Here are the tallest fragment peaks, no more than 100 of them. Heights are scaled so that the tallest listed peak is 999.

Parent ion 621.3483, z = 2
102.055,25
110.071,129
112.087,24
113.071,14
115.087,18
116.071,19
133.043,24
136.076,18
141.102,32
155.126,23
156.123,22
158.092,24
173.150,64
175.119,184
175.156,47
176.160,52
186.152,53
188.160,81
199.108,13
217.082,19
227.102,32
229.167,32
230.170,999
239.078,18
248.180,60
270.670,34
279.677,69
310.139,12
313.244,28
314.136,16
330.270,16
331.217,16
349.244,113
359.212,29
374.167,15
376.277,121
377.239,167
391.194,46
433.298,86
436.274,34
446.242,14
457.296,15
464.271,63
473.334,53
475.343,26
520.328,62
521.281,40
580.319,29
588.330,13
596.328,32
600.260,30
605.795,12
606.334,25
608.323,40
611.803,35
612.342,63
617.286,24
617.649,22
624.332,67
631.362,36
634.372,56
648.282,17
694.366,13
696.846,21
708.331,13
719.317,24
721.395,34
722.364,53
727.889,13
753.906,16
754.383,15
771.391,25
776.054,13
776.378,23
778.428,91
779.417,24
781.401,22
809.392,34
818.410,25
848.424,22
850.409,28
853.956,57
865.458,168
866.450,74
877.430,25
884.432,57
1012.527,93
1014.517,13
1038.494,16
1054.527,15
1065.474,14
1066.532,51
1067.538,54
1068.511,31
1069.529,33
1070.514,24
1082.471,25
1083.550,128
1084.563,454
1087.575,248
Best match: (tmt)-FSGSK(tmt)SGN [very low]
Neutral mass: 1240.682 Da
Fragment assignments:
230.170	cleaved tag
865.458	y7
377.239	b1
349.244	a1
778.428	y6
612.342	prec-H2O²⁺
464.271	b2
634.372	y4
608.323	b4
436.274	a2
848.424	y7-NH3

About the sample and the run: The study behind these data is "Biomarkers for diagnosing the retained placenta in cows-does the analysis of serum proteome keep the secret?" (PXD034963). Organism: Bos taurus. Recorded for this sample: material: serum; time: 12-24 h after calving; mixed groups: retained placenta and physiologic puerperium samples plus pooled internal standard. The digest was prepared with trypsin. Instrument = Q Exactive.